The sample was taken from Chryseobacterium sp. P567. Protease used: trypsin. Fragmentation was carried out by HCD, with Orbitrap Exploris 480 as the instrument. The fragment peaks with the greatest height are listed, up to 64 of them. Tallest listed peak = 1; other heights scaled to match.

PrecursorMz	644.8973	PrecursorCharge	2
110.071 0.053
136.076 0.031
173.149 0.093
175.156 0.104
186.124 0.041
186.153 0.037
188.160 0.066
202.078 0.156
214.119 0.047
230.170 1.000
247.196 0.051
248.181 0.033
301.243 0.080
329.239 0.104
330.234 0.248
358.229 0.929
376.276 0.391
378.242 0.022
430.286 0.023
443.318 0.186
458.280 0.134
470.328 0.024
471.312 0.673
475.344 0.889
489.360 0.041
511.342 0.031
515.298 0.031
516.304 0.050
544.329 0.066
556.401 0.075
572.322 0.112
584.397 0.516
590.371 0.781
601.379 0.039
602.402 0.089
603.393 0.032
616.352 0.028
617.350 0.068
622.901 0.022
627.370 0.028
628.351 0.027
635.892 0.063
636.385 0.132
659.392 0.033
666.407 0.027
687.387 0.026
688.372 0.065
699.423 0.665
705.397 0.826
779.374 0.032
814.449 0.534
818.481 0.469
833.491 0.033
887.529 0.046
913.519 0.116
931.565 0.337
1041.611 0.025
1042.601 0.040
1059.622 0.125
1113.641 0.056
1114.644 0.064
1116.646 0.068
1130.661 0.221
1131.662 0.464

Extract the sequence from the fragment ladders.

The neutral mass of the precursor (m/z 644.8973, 2+) is 1287.780 Da.

y ions read from the C-terminal end; the starting point is water plus a proton (19.018):
y1 376.276: +357.258 = K(+229.16)
y2 475.344: +99.068 = V
y3 590.371: +115.027 = D
y4 705.397: +115.026 = perhaps D
y5 818.481: +113.084 = L/I
y6 931.565: +113.084 = L/I
Between the last y ion and the whole peptide (MH+): 357.22 = Q with the terminal +229.16

b series from the N-terminal end, starting value H+ (1.007):
b1 358.229: +357.222 = Q with the terminal +229.16
b2 471.312: +113.083 = L/I
b3 584.397: +113.085 = L/I
b4 699.423: +115.026 = perhaps D
b5 814.449: +115.026 = D
b6 913.519: +99.070 = V
Remaining mass between the last b ion and MH+ - H2O: 357.26 = K(+229.16)

Partial sequence: (tmt)-QLL(115.026 Da)DVK(tmt). I and L are not distinguished.

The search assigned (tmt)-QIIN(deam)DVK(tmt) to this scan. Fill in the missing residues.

115.026 = N(deam) (calculated 115.027)
Peptide mass: 1287.780 Da (calculated).

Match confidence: 0.99
Annotation:
  376.276 y1
  475.344 y2
  590.371 y3
  705.397 y4
  818.481 y5
  931.565 y6
  358.229 b1
  471.312 b2
  584.397 b3
  699.423 b4
  814.449 b5
  913.519 b6
  687.387 y4-H2O
  688.372 y4-NH3
  330.234 a1
  443.318 a2
  556.401 a3
  635.892 precursor-H2O++
  636.385 precursor-NH3++
  230.170 whole tag